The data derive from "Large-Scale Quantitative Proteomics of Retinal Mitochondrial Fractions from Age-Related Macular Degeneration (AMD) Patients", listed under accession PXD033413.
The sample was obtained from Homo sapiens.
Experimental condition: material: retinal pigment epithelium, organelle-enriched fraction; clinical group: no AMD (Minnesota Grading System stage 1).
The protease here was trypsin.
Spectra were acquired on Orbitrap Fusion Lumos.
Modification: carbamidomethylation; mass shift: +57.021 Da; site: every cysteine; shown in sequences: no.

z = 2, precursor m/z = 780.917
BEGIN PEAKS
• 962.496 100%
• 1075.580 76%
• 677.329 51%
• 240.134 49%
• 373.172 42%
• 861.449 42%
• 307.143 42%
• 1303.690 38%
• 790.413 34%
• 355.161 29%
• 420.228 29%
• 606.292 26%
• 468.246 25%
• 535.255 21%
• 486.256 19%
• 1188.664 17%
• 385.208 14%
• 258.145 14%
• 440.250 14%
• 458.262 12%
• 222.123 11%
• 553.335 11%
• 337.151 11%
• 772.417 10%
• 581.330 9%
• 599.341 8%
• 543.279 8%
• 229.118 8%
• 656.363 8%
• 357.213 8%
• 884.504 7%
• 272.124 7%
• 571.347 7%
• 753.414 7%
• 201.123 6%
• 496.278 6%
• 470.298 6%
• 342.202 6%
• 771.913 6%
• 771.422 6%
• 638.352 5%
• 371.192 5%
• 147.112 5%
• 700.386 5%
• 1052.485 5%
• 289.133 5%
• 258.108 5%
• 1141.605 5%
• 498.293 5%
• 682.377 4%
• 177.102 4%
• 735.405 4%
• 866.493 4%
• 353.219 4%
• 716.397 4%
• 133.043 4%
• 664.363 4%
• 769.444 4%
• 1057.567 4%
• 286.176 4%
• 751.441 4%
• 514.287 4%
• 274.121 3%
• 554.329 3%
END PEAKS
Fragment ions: 147.11: y1, 307.14: y2, 420.23: y3, 535.26: y4, 606.29: y5, 677.33: y6, 790.41: y7, 861.45: y8, 962.50: y9, 1075.58: y10, 1188.66: y11, 1303.69: y12, 716.40: y13++, 258.15: b2, 373.17: b3, 486.26: b4, 599.34: b5, 700.39: b6, 771.42: b7, 884.50: b8, 1141.61: b11, 289.13: y2-H2O, 1057.57: y10-H2O, 240.13: b2-H2O, 355.16: b3-H2O, 468.25: b4-H2O, 581.33: b5-H2O, 682.38: b6-H2O, 753.41: b7-H2O, 866.49: b8-H2O, 458.26: a4, 571.35: a5, 771.91: p-H2O++, 201.12: int. DI-CO, 229.12: int. DI, 258.11: int. AAD, 274.12: int. LC, 286.18: int. LTA, 342.20: int. DIL, 357.21: int. KDI, 371.19: int. IAAD, 470.30: int. KDIL, 133.04: immonium C(cam), 772.42: p-H2O++ 13C
Possible sequences: {"EKDILTAIAADLCK": 0.99}
Modifications: only the fixed ones | Theoretical neutral mass: 1559.8229 Da | Intensity explained: 86% | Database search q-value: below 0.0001 | Protein: Aldehyde dehydrogenase family 3 member A2 (ALDH3A2, P51648) | Position in protein: 38-51 | Taxon: Homo sapiens | Stretches of unproven order: none